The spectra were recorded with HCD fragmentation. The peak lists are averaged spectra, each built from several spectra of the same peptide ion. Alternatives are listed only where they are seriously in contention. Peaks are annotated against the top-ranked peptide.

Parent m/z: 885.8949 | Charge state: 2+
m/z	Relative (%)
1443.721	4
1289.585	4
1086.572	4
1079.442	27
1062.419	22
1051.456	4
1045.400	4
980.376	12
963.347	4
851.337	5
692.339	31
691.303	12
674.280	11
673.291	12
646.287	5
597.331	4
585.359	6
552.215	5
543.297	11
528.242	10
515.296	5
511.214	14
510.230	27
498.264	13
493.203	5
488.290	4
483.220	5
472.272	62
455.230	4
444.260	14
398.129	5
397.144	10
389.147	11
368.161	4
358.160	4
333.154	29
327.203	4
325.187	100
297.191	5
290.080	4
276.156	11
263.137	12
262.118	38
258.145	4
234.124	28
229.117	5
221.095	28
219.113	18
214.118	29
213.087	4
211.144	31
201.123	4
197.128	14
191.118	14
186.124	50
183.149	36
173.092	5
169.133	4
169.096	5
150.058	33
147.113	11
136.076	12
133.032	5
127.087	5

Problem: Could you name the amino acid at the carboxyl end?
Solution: That is methionine (M).

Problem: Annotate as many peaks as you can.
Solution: {"y1 +M": 150.06, "y2 +A": 221.10, "y3 +F": 368.16, "y6 +PIN": 692.34, "b5": 528.24, "b6 +Y": 691.30, "b7 +C[Carbamidomethyl]": 851.34, "b8 +E": 980.38, "b9 +V": 1079.44, "b11 +PI": 1289.59, "b4-H2O": 397.14, "b4-NH3": 398.13, "b5-H2O": 510.23, "b5-NH3": 511.21, "b6-H2O": 673.29, "b6-NH3": 674.28, "b8-NH3": 963.35, "b9-NH3": 1062.42, "a9": 1051.46, "internal PIN": 325.19, "internal NFA": 333.15, "internal C[Carbamidomethyl]EV": 389.15, "internal PINFA": 543.30, "internal YC[Carbamidomethyl]EV": 552.22, "imm(Y)": 136.08}

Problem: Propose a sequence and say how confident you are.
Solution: EGNNLYC[Carbamidomethyl]EVPINFAM
Reliability: 99%

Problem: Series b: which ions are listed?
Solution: b5, b6, b7, b8, b9 and b11.

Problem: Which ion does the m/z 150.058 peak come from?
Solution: m/z 150.058 is labelled y1, which refers to the last residue (M), charge 1+.

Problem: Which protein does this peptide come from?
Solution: Chaperone protein DnaJ (dnaJ, P08622), residues 259 to 273.